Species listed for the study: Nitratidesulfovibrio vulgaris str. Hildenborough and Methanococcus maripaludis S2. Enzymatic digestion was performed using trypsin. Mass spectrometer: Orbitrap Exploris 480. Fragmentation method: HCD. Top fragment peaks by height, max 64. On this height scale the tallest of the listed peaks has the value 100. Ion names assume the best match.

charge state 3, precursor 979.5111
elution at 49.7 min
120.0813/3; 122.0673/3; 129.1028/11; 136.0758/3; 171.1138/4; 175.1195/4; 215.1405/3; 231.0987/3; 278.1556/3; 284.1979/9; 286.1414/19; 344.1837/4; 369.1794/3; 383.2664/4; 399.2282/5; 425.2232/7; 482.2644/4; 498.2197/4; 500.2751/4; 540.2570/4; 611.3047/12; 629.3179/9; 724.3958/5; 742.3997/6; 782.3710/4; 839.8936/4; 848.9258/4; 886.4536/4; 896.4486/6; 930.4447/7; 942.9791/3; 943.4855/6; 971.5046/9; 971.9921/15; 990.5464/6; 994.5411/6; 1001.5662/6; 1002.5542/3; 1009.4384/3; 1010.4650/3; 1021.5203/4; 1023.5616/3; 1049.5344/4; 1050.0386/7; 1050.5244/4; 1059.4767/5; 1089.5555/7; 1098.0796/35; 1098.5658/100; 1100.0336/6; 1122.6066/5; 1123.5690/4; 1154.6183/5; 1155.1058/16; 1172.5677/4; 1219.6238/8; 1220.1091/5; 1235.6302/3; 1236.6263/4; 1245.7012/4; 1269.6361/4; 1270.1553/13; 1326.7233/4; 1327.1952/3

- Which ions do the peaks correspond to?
  278.1556 (y2 +MK) | 425.2232 (y3 +F) | 540.2570 (y4 +D) | 930.4447 (y8) | 1059.4767 (y9 +E) | 1172.5677 (y10 +I) | 942.9791 (y17++) | 971.5046 (y18++ +G) | 1049.5344 (y20++ +GV) | 1098.0796 (y21++ +P) | 1154.6183 (y22++ +L) | 1269.6361 (y24++ +TE) | 286.1414 (b3 +ADV) | 399.2282 (b4 +L) | 500.2751 (b5 +T) | 629.3179 (b6 +E) | 742.3997 (b7 +L) | 129.1028 (y1-H2O) | 1089.5555 (y21-NH3++) | 482.2644 (b5-H2O) | 611.3047 (b6-H2O) | 724.3958 (b7-H2O) | 1023.5616 (b21-H2O++) | 344.1837 (internal-LTE) | 120.0813 (imm(F)) | 136.0758 (imm(Y)) | 943.4855 (y17++ iso1) | 1050.0386 (y20++ iso1)

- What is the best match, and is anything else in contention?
  ADVLTELPGVGPSTADKLIEGGYLDFMK, probability 0.99